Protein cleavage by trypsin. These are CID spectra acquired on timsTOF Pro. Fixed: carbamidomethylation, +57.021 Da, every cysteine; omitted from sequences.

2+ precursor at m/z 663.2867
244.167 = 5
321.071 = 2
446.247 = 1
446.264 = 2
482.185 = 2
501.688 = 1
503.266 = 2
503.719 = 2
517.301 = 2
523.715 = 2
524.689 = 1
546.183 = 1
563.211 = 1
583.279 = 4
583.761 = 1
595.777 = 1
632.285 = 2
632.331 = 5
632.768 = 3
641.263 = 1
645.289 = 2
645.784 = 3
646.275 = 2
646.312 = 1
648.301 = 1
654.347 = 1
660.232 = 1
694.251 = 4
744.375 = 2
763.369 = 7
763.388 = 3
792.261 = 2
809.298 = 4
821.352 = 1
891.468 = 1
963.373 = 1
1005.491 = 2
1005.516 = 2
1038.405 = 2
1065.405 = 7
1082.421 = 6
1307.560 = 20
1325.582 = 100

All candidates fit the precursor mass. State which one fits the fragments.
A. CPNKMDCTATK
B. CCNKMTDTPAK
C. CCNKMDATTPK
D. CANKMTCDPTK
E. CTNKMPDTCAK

C. Ion matches (b and y): 1 for A, 8 for B, 12 for C, 1 for D and 1 for E.

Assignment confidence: very strong
Matched peaks: 244.17 = y2, 321.07 = b2, 446.26 = y4, 482.19 = b8-H2O^2, 503.27 = y9^2, 517.30 = y5, 546.18 = b4-NH3, 563.21 = b4, 583.28 = y10^2, 632.33 = y6, 694.25 = b5, 763.37 = y7, 792.26 = b6-NH3, 891.47 = y8, 1005.52 = y9, 1065.41 = b9-NH3, 1082.42 = b9, 1325.58 = precursor